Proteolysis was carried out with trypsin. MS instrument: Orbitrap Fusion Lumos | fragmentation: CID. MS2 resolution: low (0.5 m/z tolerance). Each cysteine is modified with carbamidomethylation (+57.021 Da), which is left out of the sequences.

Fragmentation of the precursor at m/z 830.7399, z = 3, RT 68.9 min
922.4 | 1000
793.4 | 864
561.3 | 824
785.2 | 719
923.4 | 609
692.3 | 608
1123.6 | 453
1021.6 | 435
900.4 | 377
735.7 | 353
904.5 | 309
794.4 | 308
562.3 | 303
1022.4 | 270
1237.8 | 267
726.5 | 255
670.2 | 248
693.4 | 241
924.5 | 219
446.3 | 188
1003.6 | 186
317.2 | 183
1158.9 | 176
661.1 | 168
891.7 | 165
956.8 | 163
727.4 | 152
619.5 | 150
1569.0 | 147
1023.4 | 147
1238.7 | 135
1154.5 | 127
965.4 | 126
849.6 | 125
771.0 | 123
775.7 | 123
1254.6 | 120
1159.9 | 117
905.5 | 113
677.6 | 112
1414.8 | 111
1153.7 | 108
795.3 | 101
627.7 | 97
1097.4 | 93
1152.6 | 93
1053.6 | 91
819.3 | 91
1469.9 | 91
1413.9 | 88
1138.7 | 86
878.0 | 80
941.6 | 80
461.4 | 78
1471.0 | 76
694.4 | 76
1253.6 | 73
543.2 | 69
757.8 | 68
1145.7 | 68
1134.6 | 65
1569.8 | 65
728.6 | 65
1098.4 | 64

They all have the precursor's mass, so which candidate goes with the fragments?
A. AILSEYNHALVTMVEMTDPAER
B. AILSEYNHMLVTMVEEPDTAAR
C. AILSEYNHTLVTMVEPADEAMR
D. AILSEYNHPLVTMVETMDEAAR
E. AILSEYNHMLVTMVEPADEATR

Answer D: AILSEYNHPLVTMVETMDEAAR. In terms of matched b and y ions, the counts are 6 for A, 6 for B, 7 for C, 28 for D and 5 for E.

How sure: almost certain
Peaks accounted for:
922.4,y8
793.4,y7
561.3,y5
785.2,b14++
923.4,y8 isotope
692.3,y6
1021.6,y9
900.4,b16++
735.7,b13++
794.4,y7 isotope
562.3,y5 isotope
1022.4,y9 isotope
1237.8,b11
726.5,b13-H2O++
670.2,b12++
693.4,y6 isotope
446.3,y4
1003.6,y9-H2O
317.2,y3
1158.9,b21++
661.1,b12-H2O++
619.5,b11++
1569.0,b14
1238.7,b11 isotope
965.4,b17++
849.6,b15++
1153.7,y20++
627.7,y11++
1097.4,y19++
1152.6,y10
1053.6,y18++
1469.9,b13
1138.7,b10
1471.0,b13 isotope
1253.6,y11
543.2,y5-H2O
1134.6,y10-H2O
1569.8,b14 isotope